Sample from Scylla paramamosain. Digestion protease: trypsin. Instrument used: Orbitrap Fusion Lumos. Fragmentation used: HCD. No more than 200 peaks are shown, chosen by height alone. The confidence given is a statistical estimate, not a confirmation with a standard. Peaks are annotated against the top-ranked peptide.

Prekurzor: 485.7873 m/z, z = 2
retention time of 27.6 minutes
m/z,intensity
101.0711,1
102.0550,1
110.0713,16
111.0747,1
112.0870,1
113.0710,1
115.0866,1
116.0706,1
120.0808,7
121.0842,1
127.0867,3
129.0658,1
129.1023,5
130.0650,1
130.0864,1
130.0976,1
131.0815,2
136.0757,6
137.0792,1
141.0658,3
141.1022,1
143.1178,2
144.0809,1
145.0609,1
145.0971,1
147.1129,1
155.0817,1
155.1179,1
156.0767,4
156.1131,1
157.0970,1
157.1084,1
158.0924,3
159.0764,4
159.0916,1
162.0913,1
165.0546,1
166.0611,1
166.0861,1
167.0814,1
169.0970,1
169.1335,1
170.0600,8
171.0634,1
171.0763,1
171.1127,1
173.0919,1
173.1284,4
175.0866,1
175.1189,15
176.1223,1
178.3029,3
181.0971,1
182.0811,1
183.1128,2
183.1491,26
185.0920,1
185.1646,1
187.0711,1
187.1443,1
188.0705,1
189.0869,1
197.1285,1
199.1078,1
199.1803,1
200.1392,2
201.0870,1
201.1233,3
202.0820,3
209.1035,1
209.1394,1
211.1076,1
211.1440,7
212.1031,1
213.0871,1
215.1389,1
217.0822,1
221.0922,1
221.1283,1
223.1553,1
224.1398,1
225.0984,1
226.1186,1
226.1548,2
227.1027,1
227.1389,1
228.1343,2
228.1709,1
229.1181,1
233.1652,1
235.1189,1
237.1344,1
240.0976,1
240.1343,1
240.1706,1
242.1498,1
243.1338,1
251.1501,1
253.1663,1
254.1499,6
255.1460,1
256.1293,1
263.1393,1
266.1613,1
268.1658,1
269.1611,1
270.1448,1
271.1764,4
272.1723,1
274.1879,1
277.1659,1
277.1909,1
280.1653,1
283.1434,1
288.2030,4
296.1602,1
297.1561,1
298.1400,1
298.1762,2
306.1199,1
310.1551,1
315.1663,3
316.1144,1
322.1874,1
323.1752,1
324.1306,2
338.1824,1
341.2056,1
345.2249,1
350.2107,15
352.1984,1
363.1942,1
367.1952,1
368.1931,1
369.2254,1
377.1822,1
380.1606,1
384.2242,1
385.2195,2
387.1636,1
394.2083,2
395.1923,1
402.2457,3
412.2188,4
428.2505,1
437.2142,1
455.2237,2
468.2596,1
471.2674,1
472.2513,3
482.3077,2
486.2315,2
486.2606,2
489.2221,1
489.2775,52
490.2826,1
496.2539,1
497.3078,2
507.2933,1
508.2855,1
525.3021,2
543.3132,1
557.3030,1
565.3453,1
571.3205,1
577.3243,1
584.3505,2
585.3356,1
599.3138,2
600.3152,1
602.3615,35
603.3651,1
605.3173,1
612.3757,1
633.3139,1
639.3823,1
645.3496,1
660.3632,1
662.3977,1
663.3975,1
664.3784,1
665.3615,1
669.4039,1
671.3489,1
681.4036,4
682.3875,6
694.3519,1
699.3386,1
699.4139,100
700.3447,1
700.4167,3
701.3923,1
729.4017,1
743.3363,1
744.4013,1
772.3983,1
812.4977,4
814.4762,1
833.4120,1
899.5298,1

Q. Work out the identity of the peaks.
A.
y1 +R 175.12
y2 +L 288.20
y3 +N 402.25
y4 +S 489.28
y5 +I 602.36
y6 +P 699.41
y6++ 350.21
y7 +L 812.50
y8 +S 899.53
b2 +AS 159.08
y1-H2O 157.11
y1-NH3 158.09
y2-NH3 271.18
y3-NH3 385.22
y4-H2O 471.27
y4-NH3 472.25
y5-H2O 584.35
y5-NH3 585.34
y6-H2O 681.40
y6-NH3 682.39
y6-H2O++ 341.21
b2-H2O 141.07
b3-H2O 254.15
b7-H2O 665.36
a2 131.08
internal SL-CO 173.13
internal SL-H2O 183.11
internal LP-CO 183.15
internal NL-CO 200.14
internal SL 201.12
internal SN 202.08
internal LP 211.14
internal NL 228.13
internal SLP-H2O 280.17
internal ISN-H2O 297.16
internal SLP 298.18
internal ISN 315.17
internal PISN 412.22
internal ISNL 428.25
internal PISNL 525.30
imm(R-NH3) 112.09
y1 isotope 176.12
y4 isotope 490.28
y5 isotope 603.37
y6 isotope 700.42

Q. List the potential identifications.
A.
- ASLPISNLR: 99%

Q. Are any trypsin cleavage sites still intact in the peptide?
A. No, none.

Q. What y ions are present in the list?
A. y1, y2, y3, y4, y5, y6, y7 and y8.